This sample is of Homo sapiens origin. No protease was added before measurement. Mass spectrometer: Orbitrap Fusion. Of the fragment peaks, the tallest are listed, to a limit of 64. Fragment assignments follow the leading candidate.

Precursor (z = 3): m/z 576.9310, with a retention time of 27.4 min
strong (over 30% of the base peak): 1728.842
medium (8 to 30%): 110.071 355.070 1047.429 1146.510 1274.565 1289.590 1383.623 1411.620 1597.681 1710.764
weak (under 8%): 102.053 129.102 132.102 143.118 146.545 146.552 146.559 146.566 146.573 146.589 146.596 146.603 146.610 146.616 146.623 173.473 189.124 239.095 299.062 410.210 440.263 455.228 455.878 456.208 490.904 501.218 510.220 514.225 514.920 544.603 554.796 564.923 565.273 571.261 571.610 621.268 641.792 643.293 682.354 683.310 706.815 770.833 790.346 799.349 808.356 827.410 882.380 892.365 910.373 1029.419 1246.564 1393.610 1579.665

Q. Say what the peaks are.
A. 102.053 [a_1] | 110.071 [immonium H] | 132.102 [y_1] | 189.124 [y_2] | 410.210 [y_7^2+] | 455.228 [y_4] | 490.904 [y_12^3+] | 565.273 [y_5-18] | 571.261 [prec-17^3+] | 682.354 [y_6] | 770.833 [b_12^2+] | 790.346 [b_6-17] | 799.349 [b_13^2+] | 882.380 [a_7] | 892.365 [b_7-18] | 910.373 [b_7] | 1029.419 [b_8-18] | 1047.429 [b_8] | 1146.510 [b_9] | 1246.564 [a_10] | 1274.565 [b_10] | 1383.623 [a_11] | 1393.610 [b_11-18] | 1411.620 [b_11] | 1579.665 [b_13-18] | 1597.681 [b_13]

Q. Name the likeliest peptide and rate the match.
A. EEQRYTCHVQHEGL
Match confidence: 0.99